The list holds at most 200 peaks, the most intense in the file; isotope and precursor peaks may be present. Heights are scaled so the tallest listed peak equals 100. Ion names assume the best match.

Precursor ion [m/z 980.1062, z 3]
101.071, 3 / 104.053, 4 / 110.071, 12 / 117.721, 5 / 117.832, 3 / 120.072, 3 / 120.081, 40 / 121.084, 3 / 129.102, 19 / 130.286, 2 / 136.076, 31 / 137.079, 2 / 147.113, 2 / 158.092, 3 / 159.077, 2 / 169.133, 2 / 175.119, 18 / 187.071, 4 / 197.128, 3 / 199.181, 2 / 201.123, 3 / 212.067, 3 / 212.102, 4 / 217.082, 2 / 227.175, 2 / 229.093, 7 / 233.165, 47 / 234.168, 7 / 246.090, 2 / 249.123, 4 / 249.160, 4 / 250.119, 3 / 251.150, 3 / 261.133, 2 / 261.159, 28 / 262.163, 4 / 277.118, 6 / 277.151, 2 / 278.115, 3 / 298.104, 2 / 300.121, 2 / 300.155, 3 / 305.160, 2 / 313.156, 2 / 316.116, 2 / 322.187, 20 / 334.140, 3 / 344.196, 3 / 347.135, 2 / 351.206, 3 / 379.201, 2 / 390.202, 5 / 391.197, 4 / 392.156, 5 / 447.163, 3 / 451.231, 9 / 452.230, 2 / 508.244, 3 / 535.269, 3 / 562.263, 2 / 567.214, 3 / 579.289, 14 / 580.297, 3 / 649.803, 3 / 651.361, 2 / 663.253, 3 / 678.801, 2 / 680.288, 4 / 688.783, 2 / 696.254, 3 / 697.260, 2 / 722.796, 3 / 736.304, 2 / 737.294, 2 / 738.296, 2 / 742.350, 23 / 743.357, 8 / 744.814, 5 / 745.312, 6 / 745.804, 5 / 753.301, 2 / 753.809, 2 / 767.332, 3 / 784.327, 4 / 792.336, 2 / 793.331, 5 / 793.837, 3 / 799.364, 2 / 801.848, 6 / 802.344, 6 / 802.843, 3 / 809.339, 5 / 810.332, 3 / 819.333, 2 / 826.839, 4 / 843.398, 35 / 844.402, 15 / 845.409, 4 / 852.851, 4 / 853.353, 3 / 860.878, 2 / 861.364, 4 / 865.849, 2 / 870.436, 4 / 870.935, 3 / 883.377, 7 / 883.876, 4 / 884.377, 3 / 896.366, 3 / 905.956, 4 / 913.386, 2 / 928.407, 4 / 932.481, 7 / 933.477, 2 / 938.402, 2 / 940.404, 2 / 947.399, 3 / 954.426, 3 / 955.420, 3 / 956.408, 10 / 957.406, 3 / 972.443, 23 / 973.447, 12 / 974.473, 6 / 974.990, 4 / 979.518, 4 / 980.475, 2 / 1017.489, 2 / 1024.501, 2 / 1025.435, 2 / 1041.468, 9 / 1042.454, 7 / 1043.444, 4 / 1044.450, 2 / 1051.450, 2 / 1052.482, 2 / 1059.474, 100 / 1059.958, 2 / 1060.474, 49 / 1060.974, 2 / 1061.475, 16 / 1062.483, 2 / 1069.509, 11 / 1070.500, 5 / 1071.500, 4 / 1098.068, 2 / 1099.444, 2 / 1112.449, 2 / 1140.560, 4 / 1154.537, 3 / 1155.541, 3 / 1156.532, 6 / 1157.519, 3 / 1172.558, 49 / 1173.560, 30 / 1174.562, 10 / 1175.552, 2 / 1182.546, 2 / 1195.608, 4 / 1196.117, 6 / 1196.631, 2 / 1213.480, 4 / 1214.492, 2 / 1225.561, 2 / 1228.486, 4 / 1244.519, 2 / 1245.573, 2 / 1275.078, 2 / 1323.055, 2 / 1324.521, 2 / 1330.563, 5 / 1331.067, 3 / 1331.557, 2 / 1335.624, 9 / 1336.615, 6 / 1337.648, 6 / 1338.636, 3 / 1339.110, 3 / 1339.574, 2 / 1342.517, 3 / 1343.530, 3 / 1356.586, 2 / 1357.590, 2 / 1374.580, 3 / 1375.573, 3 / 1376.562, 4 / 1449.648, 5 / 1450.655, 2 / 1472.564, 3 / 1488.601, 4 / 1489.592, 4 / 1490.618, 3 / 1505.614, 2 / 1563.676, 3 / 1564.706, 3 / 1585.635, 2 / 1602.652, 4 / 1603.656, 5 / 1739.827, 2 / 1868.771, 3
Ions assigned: 101.071 immonium Q; 104.053 immonium M; 110.071 immonium H; 120.081 immonium F; 121.084 immonium F iso1; 136.076 immonium Y; 137.079 immonium Y iso1; 158.092 y1-NH3+; 159.077 internal EG-CO; 175.119 y1+; 187.071 internal EG; 201.123 internal LS; 217.082 internal SE; 229.093 internal NN; 233.165 a2+; 234.168 a2+ iso1; 246.090 internal MN; 249.123 internal FE-CO; 250.119 internal NY-CO; 251.150 internal HL; 261.159 b2+; 262.163 b2+ iso1; 277.118 internal FE; 278.115 internal NY; 298.104 internal EGE-H2O; 305.160 y2-NH3+; 316.116 internal EGE; 322.187 y2+; 334.140 internal FEG; 390.202 b3+; 391.197 internal NYL; 392.156 internal NNY; 447.163 internal SMNN; 451.231 y3+; 562.263 y4-NH3+; 579.289 y4+; 580.297 y4+ iso1; 678.801 b12-H2O++; 736.304 b13-NH3++; 742.350 y5+; 743.357 y5+ iso1; 793.331 b14-NH3++; 793.837 b14-NH3++ iso1; 801.848 b14++; 802.344 b14++ iso1; 802.843 b14++ iso2; 843.398 y6+; 844.402 y6+ iso1; 845.409 y6+ iso2; 883.377 b15++; 883.876 b15++ iso1; 884.377 b15++ iso2; 938.402 b8-H2O+; 954.426 y7-H2O+; 955.420 y7-NH3+; 956.408 b8+; 957.406 b8+ iso1; 972.443 y7+; 973.447 y7+ iso1; 1041.468 y8-H2O+; 1042.454 y8-NH3+; 1059.474 y8+; 1060.474 y8+ iso1; 1061.475 y8+ iso2; 1062.483 y8+ iso3; 1154.537 y9-H2O+; 1155.541 y9-NH3+; 1156.532 b10+; 1172.558 y9+; 1173.560 y9+ iso1; 1174.562 y9+ iso2; 1225.561 b11-H2O+; 1330.563 y22-NH3++; 1331.067 y22-NH3++ iso1; 1331.557 y22-NH3++ iso2; 1335.624 y10+; 1356.586 b12-H2O+; 1357.590 b12-H2O+ iso1; 1449.648 y11+; 1450.655 y11+ iso1
Proposed sequence: LFEGENEHLSSMNNYLSETYQEFR picked at isotope +1 - very likely
Modified residues: none | Formula: C128H185N33O45S | Theoretical neutral mass: 2936.2923 Da | Intensity explained: 68% | Protein match: Ras GTPase-activating-like protein IQGAP2 (IQGAP2, Q13576) | Measured neutral mass: 2937.297 Da (M+1 peak) | Stretches of unproven order: L1-F2, G4-H8, L9-S10, S11-N13

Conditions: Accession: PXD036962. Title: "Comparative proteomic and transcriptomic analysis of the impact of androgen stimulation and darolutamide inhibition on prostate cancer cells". The sample was taken from Homo sapiens. Experimental condition: strain: VCaP; material: prostate cancer cell line. Proteolysis: trypsin. The instrument in this experiment was Q Exactive Plus; ions were fragmented by HCD.